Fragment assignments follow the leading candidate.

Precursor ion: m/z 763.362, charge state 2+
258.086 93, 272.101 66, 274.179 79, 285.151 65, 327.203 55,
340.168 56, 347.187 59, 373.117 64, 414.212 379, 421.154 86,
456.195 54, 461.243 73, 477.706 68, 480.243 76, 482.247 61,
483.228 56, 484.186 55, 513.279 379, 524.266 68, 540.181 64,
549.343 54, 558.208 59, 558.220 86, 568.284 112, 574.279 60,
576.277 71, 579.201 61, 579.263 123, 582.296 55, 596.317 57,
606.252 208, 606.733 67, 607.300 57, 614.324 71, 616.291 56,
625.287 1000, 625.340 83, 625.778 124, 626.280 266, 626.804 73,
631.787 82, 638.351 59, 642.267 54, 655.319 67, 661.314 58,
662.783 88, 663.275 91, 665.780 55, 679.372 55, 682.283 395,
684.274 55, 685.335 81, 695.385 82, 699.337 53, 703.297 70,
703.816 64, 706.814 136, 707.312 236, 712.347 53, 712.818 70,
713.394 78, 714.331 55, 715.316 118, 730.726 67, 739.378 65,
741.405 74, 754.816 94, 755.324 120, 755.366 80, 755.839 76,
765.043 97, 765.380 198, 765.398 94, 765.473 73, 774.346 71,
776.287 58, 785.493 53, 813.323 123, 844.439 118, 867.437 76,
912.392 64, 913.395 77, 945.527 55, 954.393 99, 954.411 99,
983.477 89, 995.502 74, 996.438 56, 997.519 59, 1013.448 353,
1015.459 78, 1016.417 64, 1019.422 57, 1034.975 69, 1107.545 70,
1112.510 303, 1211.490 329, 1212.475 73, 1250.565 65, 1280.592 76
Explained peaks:
y5: 682.28
y6: 813.32
y7: 912.39
y8: 1013.45
y9: 1112.51
y10 2+: 625.29
y11 2+: 706.81
b3: 414.21
b4: 513.28
b5: 614.32
b6: 713.39
b7: 844.44
b5-H2O: 596.32
b6-H2O: 695.39
internal PC[+57.0215]Y: 421.15
Best hit: IYHVTVMPC[+57.0215]YDK
Match confidence: 0.99
Modified residues: carbamidomethylation on C9 | Backbone bonds with an ion: 7 of 11 | Protein: Cytosolic iron-sulfur assembly component 3 (CIAO3, Q9H6Q4) | Order not fixed by the main ion series: P8-K12

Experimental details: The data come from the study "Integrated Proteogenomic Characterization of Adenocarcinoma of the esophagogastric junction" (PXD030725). Biological source: Homo sapiens. The sample: material: esophagogastric junction tissue. Cleavage enzyme: trypsin. What were the spectra measured on? autoflex.